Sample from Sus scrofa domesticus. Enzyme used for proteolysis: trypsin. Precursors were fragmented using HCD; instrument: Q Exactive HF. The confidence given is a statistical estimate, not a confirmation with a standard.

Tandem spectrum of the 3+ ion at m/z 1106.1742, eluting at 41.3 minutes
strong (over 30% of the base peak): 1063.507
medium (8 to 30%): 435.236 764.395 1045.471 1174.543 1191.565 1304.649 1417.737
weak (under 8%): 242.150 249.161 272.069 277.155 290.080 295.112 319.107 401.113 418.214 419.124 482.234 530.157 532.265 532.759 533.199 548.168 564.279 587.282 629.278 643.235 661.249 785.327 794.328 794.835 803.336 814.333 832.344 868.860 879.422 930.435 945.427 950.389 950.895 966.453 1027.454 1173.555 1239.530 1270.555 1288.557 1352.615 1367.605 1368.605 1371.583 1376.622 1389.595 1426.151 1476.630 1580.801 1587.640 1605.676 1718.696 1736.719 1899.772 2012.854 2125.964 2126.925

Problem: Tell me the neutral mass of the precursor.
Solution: Take the m/z, subtract 1.00728, multiply what remains by 3, and you get 3315.501 Da.

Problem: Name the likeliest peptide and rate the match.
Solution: {"EC[Carbamidomethyl]EEIIRN[Deamidated]GGETSEMYLIQPSDSIEPYR": "firm"}

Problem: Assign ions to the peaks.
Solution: 435.24 = y3, 564.28 = y4, 764.40 = y6, 879.42 = y7, 966.45 = y8, 1063.51 = y9, 532.27 = y9 2+, 1191.57 = y10, 1304.65 = y11, 1417.74 = y12, 1580.80 = y13, 290.08 = b2, 419.12 = b3, 548.17 = b4, 661.25 = b5, 930.44 = b7, 1045.47 = b8, 1288.56 = b11, 1389.60 = b12, 1476.63 = b13, 1605.68 = b14, 803.34 = b14 2+, 1736.72 = b15, 868.86 = b15 2+, 1899.77 = b16, 950.39 = b16 2+, 2012.85 = b17, 2125.96 = b18, 418.21 = y3-NH3, 1173.56 = y10-H2O, 1174.54 = y10-NH3, 587.28 = y10-H2O 2+, 272.07 = b2-H2O, 401.11 = b3-H2O, 530.16 = b4-H2O, 643.24 = b5-H2O, 1027.45 = b8-H2O, 1270.56 = b11-H2O, 1371.58 = b12-H2O, 794.33 = b14-H2O 2+, 794.84 = b14-NH3 2+, 1718.70 = b15-H2O, 1368.61 = b24-NH3 2+, 242.15 = internal IQ, 249.16 = internal YL-CO, 277.16 = internal YL, 295.11 = internal MY, 629.28 = internal PSDSIE, 950.90 = b16 2+ isotope

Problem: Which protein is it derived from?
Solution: Fibrinogen beta chain (A0A8D0Z5X4), residues 244 to 271; number of other genes with the same peptide: 8.

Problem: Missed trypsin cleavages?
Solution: 1 found, after R7.